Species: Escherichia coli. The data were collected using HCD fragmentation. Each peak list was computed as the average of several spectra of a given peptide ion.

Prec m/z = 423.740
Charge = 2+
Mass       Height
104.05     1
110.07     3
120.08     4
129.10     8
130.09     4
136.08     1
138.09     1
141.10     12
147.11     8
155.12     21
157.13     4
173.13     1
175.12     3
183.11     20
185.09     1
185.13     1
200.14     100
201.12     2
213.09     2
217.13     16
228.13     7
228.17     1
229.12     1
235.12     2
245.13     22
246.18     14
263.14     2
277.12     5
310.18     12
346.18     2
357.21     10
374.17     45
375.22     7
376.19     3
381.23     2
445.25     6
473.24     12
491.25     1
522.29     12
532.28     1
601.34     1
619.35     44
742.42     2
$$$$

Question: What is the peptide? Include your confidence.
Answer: NIPFEVK
How sure: near certain, 99%

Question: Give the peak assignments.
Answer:
* 120.08 = Imm-F
* 129.10 = y1-H2O
* 130.09 = y1-NH3
* 147.11 = y1
* 200.14 = a2
* 201.12 = internal-EV-CO
* 217.13 = internal-PF-CO
* 228.13 = b2
* 228.17 = y2-H2O
* 229.12 = internal-EV
* 245.13 = internal-PF
* 246.18 = y2
* 277.12 = internal-FE
* 310.18 = y5²⁺
* 357.21 = y3-H2O
* 374.17 = internal-PFE
* 375.22 = y3
* 376.19 = internal-FEV
* 473.24 = internal-PFEV
* 522.29 = y4
* 601.34 = y5-H2O
* 619.35 = y5